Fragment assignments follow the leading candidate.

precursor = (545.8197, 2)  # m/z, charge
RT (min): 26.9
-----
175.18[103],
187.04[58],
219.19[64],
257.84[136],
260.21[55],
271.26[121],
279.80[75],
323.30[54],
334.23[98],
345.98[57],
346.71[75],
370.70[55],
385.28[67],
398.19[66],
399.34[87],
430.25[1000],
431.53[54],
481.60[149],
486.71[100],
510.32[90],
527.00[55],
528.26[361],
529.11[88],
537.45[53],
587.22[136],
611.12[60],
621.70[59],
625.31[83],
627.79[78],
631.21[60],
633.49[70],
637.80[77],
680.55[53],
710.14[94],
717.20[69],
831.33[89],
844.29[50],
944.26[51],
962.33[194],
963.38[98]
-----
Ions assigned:
260.21: y2
587.22: y5
962.33: y8
481.60: y8^2
717.20: b6
831.33: b7
963.38: y8 M+1
Best candidate: KLFDNVNLK
ID confidence: 98%
PTMs: none
Formula: C50H83N13O14
Error: +6.0 ppm
Explained intensity: 18%
Species: Trichococcus patagoniensis
Observed mass: 1089.625 Da
Order not shown by the fragments: L2-D4, N5-V6, L8-K9

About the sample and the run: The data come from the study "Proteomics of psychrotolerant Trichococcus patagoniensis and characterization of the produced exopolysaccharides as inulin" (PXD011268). Sampled organism(s): Trichococcus patagoniensis. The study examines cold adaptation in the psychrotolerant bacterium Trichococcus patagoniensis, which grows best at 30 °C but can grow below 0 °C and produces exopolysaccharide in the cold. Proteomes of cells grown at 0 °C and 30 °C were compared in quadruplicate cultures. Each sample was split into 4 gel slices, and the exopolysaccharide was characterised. Cells lysed by French press; 40 µg protein run briefly on SDS gel, Coomassie stained, reduced and carbamidomethylated, cut into 4 slices, in-gel trypsin digestion; nanoLC–LTQ-Orbitrap XL MS/MS. The sample: strain: DSM 18806T; material: cells; treatment: growth at 30 °C; extract: French press lysate, in-gel tryptic digest; fraction: gel slice b. The digest was prepared with trypsin. Peptides were fragmented with CID. MS2 resolution: low (0.5 m/z tolerance).